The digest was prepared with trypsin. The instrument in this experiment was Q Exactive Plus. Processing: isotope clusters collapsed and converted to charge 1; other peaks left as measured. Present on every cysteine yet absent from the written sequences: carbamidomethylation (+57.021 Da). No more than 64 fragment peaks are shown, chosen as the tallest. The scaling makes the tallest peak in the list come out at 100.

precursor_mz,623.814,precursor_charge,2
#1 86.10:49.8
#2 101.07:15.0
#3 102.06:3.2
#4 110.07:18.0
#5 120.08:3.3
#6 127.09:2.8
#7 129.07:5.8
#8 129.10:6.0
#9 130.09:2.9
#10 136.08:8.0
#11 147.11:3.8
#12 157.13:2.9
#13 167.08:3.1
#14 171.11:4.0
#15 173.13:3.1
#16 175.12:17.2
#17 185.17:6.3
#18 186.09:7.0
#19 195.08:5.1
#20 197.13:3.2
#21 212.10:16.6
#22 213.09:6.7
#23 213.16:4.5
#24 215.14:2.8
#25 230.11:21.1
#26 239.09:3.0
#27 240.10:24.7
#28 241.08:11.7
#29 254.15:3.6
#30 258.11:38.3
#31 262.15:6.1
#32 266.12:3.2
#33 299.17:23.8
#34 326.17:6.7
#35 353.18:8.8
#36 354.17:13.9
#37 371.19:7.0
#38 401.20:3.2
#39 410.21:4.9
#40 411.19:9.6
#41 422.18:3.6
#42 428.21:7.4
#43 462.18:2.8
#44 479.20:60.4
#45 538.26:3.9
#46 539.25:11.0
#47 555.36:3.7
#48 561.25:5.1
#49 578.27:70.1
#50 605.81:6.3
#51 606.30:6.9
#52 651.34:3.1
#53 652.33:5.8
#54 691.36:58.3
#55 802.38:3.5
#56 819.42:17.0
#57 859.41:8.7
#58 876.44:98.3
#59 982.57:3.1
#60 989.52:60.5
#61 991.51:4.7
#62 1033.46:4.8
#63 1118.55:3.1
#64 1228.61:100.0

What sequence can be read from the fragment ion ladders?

The precursor ion (m/z 623.814, charge 2+) has a neutral mass of 1245.613 Da.

y series, C-terminal end first, starting from the mass of water plus a proton (19.018):
y1 175.12: +156.10 = R
y2 262.15: +87.03 = S
y3 422.18: +160.03 = C(+57.02)
y4 479.20: +57.02 = G
y5 578.27: +99.07 = V
y6 691.36: +113.09 = L/I
y7 819.42: +128.06 = Q
y8 876.44: +57.02 = G
y9 989.52: +113.08 = L/I
Final y -> MH+: 257.10 = a gap that may be A + W, or C(+57.02) + P, or E + Q (this step gives no order)

b series, read from the N-terminus, beginning at a proton (1.007):
b2 258.11: +257.10 = a gap that may be A + W, or C(+57.02) + P, or E + Q (this step gives no order)
b3 371.19: +113.08 = L/I
b4 428.21: +57.02 = G

These singly charged ions give only part of the sequence: [gap 257.10]LGQLVGCSR. Leu and Ile weigh the same, so both are written L.

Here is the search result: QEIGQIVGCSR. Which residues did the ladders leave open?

QE weighs 257.101, for the gap of 257.10.
Calculated mass 1245.614 Da; observed 1245.613 Da.

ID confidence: very high
What each peak is: 175.12 y1 | 262.15 y2 | 422.18 y3 | 479.20 y4 | 578.27 y5 | 691.36 y6 | 819.42 y7 | 876.44 y8 | 989.52 y9 | 258.11 b2 | 371.19 b3 | 428.21 b4 | 462.18 y4-17 | 561.25 y5-17 | 802.38 y7-17 | 401.20 y7-18(2+) | 859.41 y8-17 | 240.10 b2-18 | 241.08 b2-17 | 353.18 b3-18 | 354.17 b3-17 | 411.19 b4-17 | 538.26 b5-18 | 539.25 b5-17 | 651.34 b6-18 | 652.33 b6-17 | 101.07 a1 | 230.11 a2 | 171.11 int(IG) | 185.17 int(IV-28) | 186.09 int(GQ) | 213.16 int(IV) | 299.17 int(IGQ) | 86.10 imm. L/I | 102.06 imm. E